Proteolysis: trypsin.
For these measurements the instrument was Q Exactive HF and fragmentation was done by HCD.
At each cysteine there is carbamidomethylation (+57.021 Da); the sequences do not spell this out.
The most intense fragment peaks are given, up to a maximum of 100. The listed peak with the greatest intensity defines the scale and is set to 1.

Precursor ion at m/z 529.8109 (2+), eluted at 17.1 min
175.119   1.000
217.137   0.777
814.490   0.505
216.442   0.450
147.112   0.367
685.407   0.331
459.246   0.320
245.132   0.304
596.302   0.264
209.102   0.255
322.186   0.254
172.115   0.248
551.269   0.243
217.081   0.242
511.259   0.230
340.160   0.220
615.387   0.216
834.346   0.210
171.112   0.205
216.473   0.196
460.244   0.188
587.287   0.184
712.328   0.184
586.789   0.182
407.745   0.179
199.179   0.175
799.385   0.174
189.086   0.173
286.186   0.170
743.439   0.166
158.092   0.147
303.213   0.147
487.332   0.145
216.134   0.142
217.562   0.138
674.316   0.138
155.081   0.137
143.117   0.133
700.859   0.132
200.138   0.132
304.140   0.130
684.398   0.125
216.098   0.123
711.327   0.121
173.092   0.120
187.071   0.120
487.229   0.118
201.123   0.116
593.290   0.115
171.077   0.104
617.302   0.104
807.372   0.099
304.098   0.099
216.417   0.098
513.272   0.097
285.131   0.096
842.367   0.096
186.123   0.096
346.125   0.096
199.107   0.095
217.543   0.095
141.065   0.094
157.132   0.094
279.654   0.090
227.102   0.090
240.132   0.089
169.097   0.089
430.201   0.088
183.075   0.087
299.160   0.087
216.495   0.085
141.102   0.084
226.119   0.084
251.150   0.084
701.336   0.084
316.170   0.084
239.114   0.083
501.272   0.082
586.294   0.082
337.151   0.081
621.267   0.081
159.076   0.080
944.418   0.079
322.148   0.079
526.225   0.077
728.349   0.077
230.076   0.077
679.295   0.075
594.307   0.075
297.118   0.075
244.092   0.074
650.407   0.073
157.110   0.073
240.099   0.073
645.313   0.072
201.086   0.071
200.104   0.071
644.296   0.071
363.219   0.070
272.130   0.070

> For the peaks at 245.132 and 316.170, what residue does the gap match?
It works out to 71.038, which fits alanine (A) (residue mass 71.037).

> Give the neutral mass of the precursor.
With 1.00728 as the proton mass, (m/z − 1.00728) × 2 = 1057.607 Da.

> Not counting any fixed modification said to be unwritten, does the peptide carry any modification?
None.

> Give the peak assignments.
ion	m/z
y(1)	175.119
y(2)	303.213
y(4)	487.332
y(5)	615.387
y(6)	743.439
y(7)	814.490
y(7)++	407.745
b(2)	245.132
b(3)	316.170
y(1)-NH3	158.092
y(2)-NH3	286.186
a(2)	217.137

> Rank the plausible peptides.
#1 MLAQQAIKR | secure